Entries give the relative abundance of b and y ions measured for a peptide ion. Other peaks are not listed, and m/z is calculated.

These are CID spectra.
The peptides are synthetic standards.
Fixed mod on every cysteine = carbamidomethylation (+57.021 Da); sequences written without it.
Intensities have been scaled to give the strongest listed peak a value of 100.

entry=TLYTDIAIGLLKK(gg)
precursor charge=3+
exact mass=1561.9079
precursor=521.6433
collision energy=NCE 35
215.139 | 7% "b2"; 261.156 | 2% "y1"; 336.724 | 2% "y5²⁺"; 378.202 | 1% "b3"; 389.251 | 4% "y2"; 393.266 | 3% "y6²⁺"; 502.335 | 8% "y3"; 593.364 | 5% "y10²⁺";
594.277 | 3% "b5"; 615.419 | 3% "y4"; 672.440 | 12% "y5"; 674.895 | 100% "y11²⁺"; 707.361 | 1% "b6"; 778.398 | 6% "b7"; 785.524 | 2% "y6"; 948.504 | 2% "b9"
$$$$

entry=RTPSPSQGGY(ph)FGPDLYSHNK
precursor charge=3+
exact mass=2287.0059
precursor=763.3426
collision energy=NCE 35
243.127 | 3% "y4²⁺"; 258.156 | 6% "b2"; 261.156 | 12% "y2"; 270.150 | 6% "b5²⁺"; 313.666 | 6% "b6²⁺"; 324.659 | 2% "y5²⁺"; 355.209 | 5% "b3"; 381.201 | 11% "y6²⁺";
398.215 | 13% "y3"; 406.206 | 3% "b8²⁺"; 434.717 | 5% "b9²⁺"; 438.714 | 2% "y7²⁺"; 442.241 | 50% "b4"; 485.247 | 54% "y4"; 487.241 | 69% "y8²⁺"; 515.751 | 40% "y9²⁺";
539.294 | 15% "b5"; 556.232 | 33% "b10²⁺"; 589.285 | 44% "y10²⁺"; 626.326 | 21% "b6"; 629.766 | 6% "b11²⁺"; 648.310 | 76% "y5"; 658.277 | 28% "b12²⁺"; 706.803 | 3% "b13²⁺";
710.800 | 16% "y11²⁺"; 739.311 | 29% "y12²⁺"; 754.384 | 74% "b7"; 767.822 | 2% "y13²⁺"; 811.406 | 38% "b8"; 820.859 | 22% "b15²⁺"; 831.851 | 3% "y14²⁺"; 868.427 | 30% "b9";
875.367 | 10% "y15²⁺"; 876.421 | 16% "y7"; 902.391 | 21% "b16²⁺"; 923.893 | 19% "y16²⁺"; 945.907 | 4% "b17²⁺"; 967.409 | 6% "y17²⁺"; 973.474 | 74% "y8"; 1014.436 | 29% "b18²⁺";
1015.936 | 18% "y18²⁺"; 1030.495 | 100% "y9"; 1066.460 | 11% "y19²⁺"; 1071.458 | 33% "b19²⁺"; 1111.457 | 49% "b10"; 1177.564 | 34% "y10"; 1258.525 | 31% "b11"; 1315.547 | 28% "b12";
1420.593 | 4% "y11"; 1477.615 | 4% "y12"; 1527.626 | 5% "b14"; 1534.636 | 6% "y13"
$$$$

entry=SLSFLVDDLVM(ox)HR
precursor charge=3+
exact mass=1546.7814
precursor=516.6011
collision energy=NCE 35
201.123 | 6% "b2"; 393.700 | 1% "y6²⁺"; 500.748 | 4% "y8²⁺"; 557.290 | 4% "y9²⁺"; 558.282 | 3% "y4"; 630.824 | 4% "y10²⁺"; 674.340 | 100% "y11²⁺"
$$$$

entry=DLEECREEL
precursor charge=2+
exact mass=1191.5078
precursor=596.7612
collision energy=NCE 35
229.118 | 19% "b2"; 261.145 | 2% "y2"; 273.648 | 5% "y4²⁺"; 358.161 | 14% "b3"; 390.187 | 2% "y3"; 402.171 | 3% "b6²⁺"; 418.184 | 1% "y6²⁺"; 466.693 | 9% "b7²⁺";
482.706 | 27% "y7²⁺"; 487.203 | 15% "b4"; 531.214 | 100% "b8²⁺"; 539.248 | 14% "y8²⁺"; 546.288 | 15% "y4"; 647.234 | 7% "b5"; 706.319 | 29% "y5"; 803.335 | 11% "b6";
835.361 | 47% "y6"; 932.378 | 21% "b7"; 964.404 | 34% "y7"; 1061.420 | 25% "b8"
$$$$

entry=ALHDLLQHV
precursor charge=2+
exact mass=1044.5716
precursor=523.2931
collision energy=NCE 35
185.128 | 1% "b2"; 248.648 | 1% "y4²⁺"; 255.145 | 15% "y2"; 305.190 | 2% "y5²⁺"; 322.187 | 13% "b3"; 383.204 | 3% "y3"; 431.233 | 100% "y7²⁺"; 437.214 | 8% "b4";
464.754 | 61% "b8²⁺"; 487.775 | 5% "y8²⁺"; 496.288 | 10% "y4"; 550.298 | 9% "b5"; 609.372 | 10% "y5"; 663.382 | 10% "b6"; 724.399 | 26% "y6"; 791.441 | 17% "b7";
861.458 | 8% "y7"; 928.500 | 1% "b8"
$$$$

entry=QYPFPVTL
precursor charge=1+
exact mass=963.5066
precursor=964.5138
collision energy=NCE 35
429.271 | 30% "y4"; 536.250 | 4% "b4"; 576.339 | 2% "y5"; 673.392 | 100% "y6"; 732.372 | 14% "b6"; 833.419 | 10% "b7"; 836.455 | 2% "y7"
$$$$

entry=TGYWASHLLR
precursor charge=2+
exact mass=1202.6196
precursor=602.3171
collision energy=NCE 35
175.119 | 3% "y1"; 288.203 | 14% "y2"; 322.140 | 22% "b3"; 348.711 | 3% "y6²⁺"; 401.287 | 17% "y3"; 402.177 | 4% "b7²⁺"; 441.751 | 37% "y7²⁺"; 458.719 | 1% "b8²⁺";
508.219 | 16% "b4"; 523.283 | 75% "y8²⁺"; 538.346 | 25% "y4"; 551.793 | 25% "y9²⁺"; 579.256 | 25% "b5"; 625.378 | 75% "y5"; 666.288 | 3% "b6"; 696.415 | 100% "y6";
803.347 | 7% "b7"; 882.494 | 66% "y7"; 916.431 | 15% "b8"; 1029.515 | 24% "b9"; 1045.558 | 4% "y8"
$$$$

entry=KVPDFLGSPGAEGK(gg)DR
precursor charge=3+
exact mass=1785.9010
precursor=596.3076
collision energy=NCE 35
175.119 | 2% "y1"; 228.171 | 7% "b2"; 290.146 | 3% "y2"; 295.156 | 2% "y4²⁺"; 350.705 | 6% "b6²⁺"; 359.678 | 4% "y5²⁺"; 379.216 | 2% "b7²⁺"; 395.196 | 3% "y6²⁺";
422.732 | 3% "b8²⁺"; 423.707 | 1% "y7²⁺"; 440.250 | 3% "b4"; 471.258 | 2% "b9²⁺"; 472.233 | 100% "y8²⁺"; 499.769 | 6% "b10²⁺"; 515.749 | 8% "y9²⁺"; 532.284 | 5% "y3";
535.287 | 9% "b11²⁺"; 544.260 | 6% "y10²⁺"; 587.319 | 11% "b5"; 589.305 | 27% "y4"; 599.809 | 2% "b12²⁺"; 628.320 | 1% "b13²⁺"; 674.336 | 7% "y12²⁺"; 700.403 | 10% "b6";
718.348 | 17% "y5"; 731.850 | 3% "y13²⁺"; 749.388 | 3% "b14²⁺"; 757.424 | 5% "b7"; 780.376 | 86% "y14²⁺"; 789.385 | 5% "y6"; 806.902 | 4% "b15²⁺"; 829.910 | 23% "y15²⁺";
844.456 | 33% "b8"; 846.406 | 11% "y7"; 941.509 | 1% "b9"; 943.459 | 15% "y8"; 998.531 | 3% "b10"; 1030.491 | 1% "y9"; 1069.568 | 3% "b11"; 1087.513 | 3% "y10";
1198.610 | 1% "b12"
$$$$

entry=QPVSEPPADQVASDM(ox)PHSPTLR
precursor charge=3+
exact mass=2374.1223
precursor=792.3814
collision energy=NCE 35
477.745 | 5% "y8²⁺"; 486.303 | 3% "y4"; 573.336 | 2% "y5"; 578.774 | 2% "y10²⁺"; 614.293 | 2% "y11²⁺"; 727.856 | 2% "y13²⁺"; 807.447 | 2% "y7"; 869.415 | 4% "y16²⁺";
917.941 | 100% "y17²⁺"; 982.463 | 2% "y18²⁺"; 1025.979 | 4% "y19²⁺"; 1075.513 | 8% "y20²⁺"
$$$$

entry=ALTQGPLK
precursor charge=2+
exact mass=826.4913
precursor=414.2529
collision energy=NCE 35
147.113 | 4% "y1"; 185.128 | 26% "b2"; 260.197 | 1% "y2"; 286.176 | 7% "b3"; 322.192 | 13% "y6²⁺"; 357.250 | 4% "y3"; 378.734 | 4% "y7²⁺"; 471.256 | 2% "b5";
542.330 | 9% "y5"; 643.377 | 100% "y6"; 681.393 | 7% "b7"
$$$$

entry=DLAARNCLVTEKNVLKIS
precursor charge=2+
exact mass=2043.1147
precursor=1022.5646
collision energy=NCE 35
347.229 | 2% "y3"; 460.313 | 3% "y4"; 527.294 | 2% "b5"; 559.381 | 2% "y5"; 641.337 | 3% "b6"; 673.424 | 3% "y6"; 686.356 | 4% "b12²⁺"; 702.400 | 3% "y12²⁺";
743.378 | 5% "b13²⁺"; 759.421 | 2% "y13²⁺"; 792.912 | 5% "b14²⁺"; 801.519 | 9% "y7"; 837.472 | 2% "y14²⁺"; 849.454 | 9% "b15²⁺"; 872.991 | 4% "y15²⁺"; 908.509 | 5% "y16²⁺";
913.501 | 38% "b16²⁺"; 914.451 | 7% "b8"; 930.562 | 4% "y8"; 965.051 | 43% "y17²⁺"; 970.043 | 100% "b17²⁺"; 1013.520 | 33% "b9"; 1031.609 | 3% "y9"; 1114.567 | 7% "b10";
1130.678 | 2% "y10"; 1243.762 | 14% "y11"; 1371.705 | 7% "b12"; 1403.793 | 1% "y12"; 1485.748 | 2% "b13"; 1584.816 | 5% "b14"; 1697.900 | 6% "b15"
$$$$

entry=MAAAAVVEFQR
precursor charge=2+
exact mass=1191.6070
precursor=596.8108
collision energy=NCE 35
175.119 | 6% "y1"; 203.085 | 5% "b2"; 274.122 | 18% "b3"; 303.178 | 11% "y2"; 345.159 | 22% "b4"; 389.216 | 2% "y6²⁺"; 416.196 | 35% "b5"; 424.735 | 2% "y7²⁺";
450.246 | 41% "y3"; 460.253 | 3% "y8²⁺"; 495.772 | 12% "y9²⁺"; 515.265 | 65% "b6"; 531.291 | 11% "y10²⁺"; 579.289 | 99% "y4"; 614.333 | 29% "b7"; 678.357 | 100% "y5";
743.376 | 29% "b8"; 777.425 | 68% "y6"; 848.462 | 45% "y7"; 890.444 | 9% "b9"; 919.500 | 15% "y8"; 990.537 | 13% "y9"; 1018.503 | 12% "b10"; 1061.574 | 3% "y10"
$$$$

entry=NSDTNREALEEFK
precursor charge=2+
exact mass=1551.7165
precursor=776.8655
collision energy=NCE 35
294.181 | 38% "y2"; 317.109 | 1% "b3"; 418.157 | 1% "b4"; 423.224 | 14% "y3"; 501.236 | 4% "b9²⁺"; 532.200 | 3% "b5"; 552.266 | 18% "y4"; 565.757 | 8% "b10²⁺";
568.291 | 1% "y9²⁺"; 618.815 | 71% "y10²⁺"; 630.279 | 10% "b11²⁺"; 665.350 | 12% "y5"; 676.328 | 14% "y11²⁺"; 688.301 | 8% "b6"; 703.813 | 3% "b12²⁺"; 719.844 | 12% "y12²⁺";
736.388 | 15% "y6"; 817.344 | 12% "b7"; 865.430 | 8% "y7"; 888.381 | 22% "b8"; 1001.465 | 37% "b9"; 1021.531 | 3% "y8"; 1130.507 | 53% "b10"; 1135.574 | 3% "y9";
1236.622 | 3% "y10"; 1259.550 | 100% "b11"; 1351.649 | 1% "y11"; 1406.618 | 32% "b12"
$$$$